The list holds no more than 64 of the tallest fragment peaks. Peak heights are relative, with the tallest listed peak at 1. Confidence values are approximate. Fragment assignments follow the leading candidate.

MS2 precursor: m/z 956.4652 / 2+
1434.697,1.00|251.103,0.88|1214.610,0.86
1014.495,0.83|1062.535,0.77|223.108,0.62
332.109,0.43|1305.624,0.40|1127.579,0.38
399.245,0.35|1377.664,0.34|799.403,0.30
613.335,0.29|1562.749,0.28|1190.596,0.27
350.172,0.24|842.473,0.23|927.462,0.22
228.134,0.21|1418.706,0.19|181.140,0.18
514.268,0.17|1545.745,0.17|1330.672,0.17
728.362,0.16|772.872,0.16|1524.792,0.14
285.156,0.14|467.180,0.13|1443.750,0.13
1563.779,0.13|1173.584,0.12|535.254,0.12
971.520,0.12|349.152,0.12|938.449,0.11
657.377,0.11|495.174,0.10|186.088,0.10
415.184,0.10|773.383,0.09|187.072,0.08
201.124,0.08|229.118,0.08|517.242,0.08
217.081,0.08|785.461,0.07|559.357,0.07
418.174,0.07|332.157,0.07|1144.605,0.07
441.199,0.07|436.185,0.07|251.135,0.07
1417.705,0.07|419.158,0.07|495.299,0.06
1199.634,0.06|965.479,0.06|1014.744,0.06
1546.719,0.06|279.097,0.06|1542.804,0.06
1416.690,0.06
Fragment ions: y1 (181.140), QG internal (186.088), AD internal (187.072), SL internal (201.124), a2 (223.108), VQ internal (228.134), b2 (251.103), VQG internal (285.156), b3-H2O (332.157), QGY internal (349.152), b3 (350.172), y3 (399.245), QGYS internal (436.185), y4 (514.268), b5-H2O (517.242), b5 (535.254), y5 (613.335), y6 (728.362), y14-H2O^2 (772.872), y7 (799.403), y8 (927.462), y9 (1014.495), y10 (1127.579), y11 (1214.610), y12 (1377.664), y13-H2O (1416.690), y13-H2O isotope (1417.705), y13 (1434.697), y14-NH3 (1545.745), y14 (1562.749)
Putative peptide: SYVQGYSLSQADVDAFR[+6.0201]
Probability correct: 99%
Modifications: a heavy SILAC label on R17; Molecular formula: C78[13C]6H124N22O29; Protein: Isoform 3 of Cysteine--tRNA ligase, cytoplasmic (CARS1, P49589-3); Protein positions: 36-52; Precursor neutral mass: 1910.916 Da; Order taken from the database: S1-Y2, A15-F16

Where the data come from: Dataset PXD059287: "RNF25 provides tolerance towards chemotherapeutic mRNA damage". The sample under study is from Homo sapiens. Sample conditions: strain: HAP1; material: cells; dose: 5 µM; time: 4 hours; extract: diGly (ubiquitin remnant) peptide enrichment. The proteins had been digested by trypsin. Run on Q Exactive Plus, fragmented with HCD.